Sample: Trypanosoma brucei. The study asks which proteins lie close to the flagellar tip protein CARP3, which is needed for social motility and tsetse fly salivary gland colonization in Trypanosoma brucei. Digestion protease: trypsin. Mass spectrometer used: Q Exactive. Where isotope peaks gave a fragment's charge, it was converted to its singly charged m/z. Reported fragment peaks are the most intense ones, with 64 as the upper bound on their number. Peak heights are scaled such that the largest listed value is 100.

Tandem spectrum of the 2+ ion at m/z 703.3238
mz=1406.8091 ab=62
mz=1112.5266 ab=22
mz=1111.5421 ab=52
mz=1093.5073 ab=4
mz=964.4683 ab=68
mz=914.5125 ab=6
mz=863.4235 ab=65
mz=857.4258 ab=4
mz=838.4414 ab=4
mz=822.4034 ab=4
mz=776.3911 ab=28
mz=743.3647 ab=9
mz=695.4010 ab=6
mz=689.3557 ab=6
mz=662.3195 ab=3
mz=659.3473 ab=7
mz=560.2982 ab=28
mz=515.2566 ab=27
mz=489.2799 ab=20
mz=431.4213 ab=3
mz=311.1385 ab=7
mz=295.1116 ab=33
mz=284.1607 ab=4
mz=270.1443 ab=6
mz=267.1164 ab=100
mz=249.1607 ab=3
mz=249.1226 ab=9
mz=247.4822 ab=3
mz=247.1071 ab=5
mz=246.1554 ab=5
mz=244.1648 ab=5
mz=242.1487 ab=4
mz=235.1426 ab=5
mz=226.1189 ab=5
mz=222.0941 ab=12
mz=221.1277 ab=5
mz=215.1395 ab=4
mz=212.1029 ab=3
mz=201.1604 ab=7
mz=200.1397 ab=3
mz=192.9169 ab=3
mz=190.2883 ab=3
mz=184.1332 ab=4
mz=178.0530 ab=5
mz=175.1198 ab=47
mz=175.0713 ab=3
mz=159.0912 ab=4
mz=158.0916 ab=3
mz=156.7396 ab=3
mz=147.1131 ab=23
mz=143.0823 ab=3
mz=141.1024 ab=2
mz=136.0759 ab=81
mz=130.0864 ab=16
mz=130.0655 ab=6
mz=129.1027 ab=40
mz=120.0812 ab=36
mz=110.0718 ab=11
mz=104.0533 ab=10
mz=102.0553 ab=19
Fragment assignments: Imm-E at 102.0553, Imm-M at 104.0533, Imm-F at 120.0812, Imm-Y at 136.0759, y1-NH3 at 158.0916, SS internal at 175.0713, y1 at 175.1198, FT-CO internal at 221.1277, y2 at 246.1554, FT internal at 249.1226, a2 at 267.1164, b2 at 295.1116, YF internal at 311.1385, y5 at 489.2799, y7 at 689.3557, y8 at 776.3911, y9 at 863.4235, y10 at 964.4683, y11 at 1111.5421
Peptide call: MYFTSSEAGSVAR
Estimated probability: 99%
Modifications: none | Molecular formula: C60H92N16O21S | Precursor error: -0.9 ppm | Cleavages seen: 8 of 12 | Taxon: Trypanosoma brucei | Order taken from the database: M1-Y2, E7-A8, G9-V11